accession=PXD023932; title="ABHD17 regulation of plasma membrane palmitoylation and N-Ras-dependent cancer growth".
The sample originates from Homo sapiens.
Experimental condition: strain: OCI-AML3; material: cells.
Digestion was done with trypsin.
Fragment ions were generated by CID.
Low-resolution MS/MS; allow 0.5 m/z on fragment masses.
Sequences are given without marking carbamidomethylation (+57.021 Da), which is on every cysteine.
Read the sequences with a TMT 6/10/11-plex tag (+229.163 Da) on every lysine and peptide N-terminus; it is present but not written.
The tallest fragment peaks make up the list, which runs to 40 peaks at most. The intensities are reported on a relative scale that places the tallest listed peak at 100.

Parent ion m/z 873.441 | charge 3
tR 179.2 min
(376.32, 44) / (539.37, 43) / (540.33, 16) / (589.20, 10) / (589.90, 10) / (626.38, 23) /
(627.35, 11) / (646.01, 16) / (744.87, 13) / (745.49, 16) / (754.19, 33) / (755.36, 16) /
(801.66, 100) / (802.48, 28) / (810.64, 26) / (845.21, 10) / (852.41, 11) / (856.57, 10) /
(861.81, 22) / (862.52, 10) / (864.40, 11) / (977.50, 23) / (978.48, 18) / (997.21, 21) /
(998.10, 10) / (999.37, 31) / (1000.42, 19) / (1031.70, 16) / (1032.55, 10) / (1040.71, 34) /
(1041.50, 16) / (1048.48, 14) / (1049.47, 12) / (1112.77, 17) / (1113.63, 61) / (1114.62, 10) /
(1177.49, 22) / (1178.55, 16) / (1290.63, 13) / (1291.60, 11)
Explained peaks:
y1	376.32
y2	539.37
y2 iso1	540.33
b9^2	589.20
y3	626.38
y3 iso1	627.35
b10^2	646.01
b12-H2O^2	744.87
b12^2	754.19
b13-H2O^2	801.66
b13^2	810.64
b6	864.40
b7	977.50
b7 iso1	978.48
b16^2	997.21
y6	999.37
y6 iso1	1000.42
b17-H2O^2	1031.70
b17^2	1040.71
b8	1048.48
b9	1177.49
b9 iso1	1178.55
b10	1290.63
b10 iso1	1291.60
Sequence: TAFDEAIAELDTLS[Formyl]EESYK
Confidence: 85%
Competing matches: none close
Formula: C110[13C]8H182N22[15N]2O42 | Bond coverage: 10 of 18 | Protein match: 14-3-3 protein zeta/delta (YWHAZ, P63104) | Protein positions: 194-212 | Species: Homo sapiens | Residues whose order the peaks leave open: T1-A6, D11-T12, S14-E16